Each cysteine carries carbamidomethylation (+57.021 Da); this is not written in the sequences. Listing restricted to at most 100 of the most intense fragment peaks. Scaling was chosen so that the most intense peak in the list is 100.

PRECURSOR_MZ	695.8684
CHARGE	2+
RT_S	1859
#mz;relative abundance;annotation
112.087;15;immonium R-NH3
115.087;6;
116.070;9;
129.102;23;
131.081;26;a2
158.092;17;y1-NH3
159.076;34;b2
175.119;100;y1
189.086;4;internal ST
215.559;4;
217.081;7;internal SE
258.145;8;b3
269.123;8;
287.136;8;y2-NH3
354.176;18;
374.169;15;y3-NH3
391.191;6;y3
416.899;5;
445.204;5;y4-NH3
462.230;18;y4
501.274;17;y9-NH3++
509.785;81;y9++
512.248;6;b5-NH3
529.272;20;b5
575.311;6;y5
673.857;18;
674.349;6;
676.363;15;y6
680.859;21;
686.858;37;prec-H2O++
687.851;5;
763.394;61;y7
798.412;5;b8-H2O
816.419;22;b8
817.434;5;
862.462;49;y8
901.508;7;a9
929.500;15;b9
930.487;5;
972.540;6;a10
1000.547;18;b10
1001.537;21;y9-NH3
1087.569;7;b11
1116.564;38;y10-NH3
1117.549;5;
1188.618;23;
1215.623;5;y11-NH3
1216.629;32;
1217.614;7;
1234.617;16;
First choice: SAVDRVSTIASER
Est. probability: 0.99
Molecular formula: C56H99N19O22 | Matched intensity: 77% | Bonds covered: 11 of 12

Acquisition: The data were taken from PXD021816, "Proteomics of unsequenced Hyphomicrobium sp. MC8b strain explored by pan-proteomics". The origin of the sample is Hyphomicrobium sp. MC8b. Proteins were digested with trypsin. Acquisition was done on Q Exactive HF.